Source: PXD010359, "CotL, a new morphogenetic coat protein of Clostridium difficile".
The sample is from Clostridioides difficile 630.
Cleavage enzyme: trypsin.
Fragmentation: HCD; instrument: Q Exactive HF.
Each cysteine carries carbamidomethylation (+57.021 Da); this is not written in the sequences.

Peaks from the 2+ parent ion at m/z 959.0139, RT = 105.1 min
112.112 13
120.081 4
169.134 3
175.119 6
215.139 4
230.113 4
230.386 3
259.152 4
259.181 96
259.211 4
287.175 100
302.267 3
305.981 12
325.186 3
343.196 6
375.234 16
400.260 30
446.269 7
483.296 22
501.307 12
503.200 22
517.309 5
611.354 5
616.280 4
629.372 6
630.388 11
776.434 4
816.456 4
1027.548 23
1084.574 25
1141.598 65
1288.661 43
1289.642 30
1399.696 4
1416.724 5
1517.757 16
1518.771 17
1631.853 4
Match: (+26)-FLITQFGGPNGELAASLR (0.80)
Precursor neutral mass: 1916.013 Da
Identified fragments: 175.119 [y1] | 375.234 [y3] | 446.269 [y4] | 517.309 [y5] | 630.388 [y6] | 816.456 [y8] | 1027.548 [y10] | 1084.574 [y11] | 1141.598 [y12] | 1288.661 [y13] | 1416.724 [y14] | 1517.757 [y15] | 287.175 [b2] | 400.260 [b3] | 501.307 [b4] | 776.434 [b6] | 1399.696 [y14-NH3] | 483.296 [b4-H2O] | 611.354 [b5-H2O] | 259.181 [a2] | 215.139 [int(IT)] | 230.113 [int(TQ)] | 325.186 [int(ITQ-H2O)] | 343.196 [int(ITQ)] | 120.081 [immonium F] | 1518.771 [y15+i]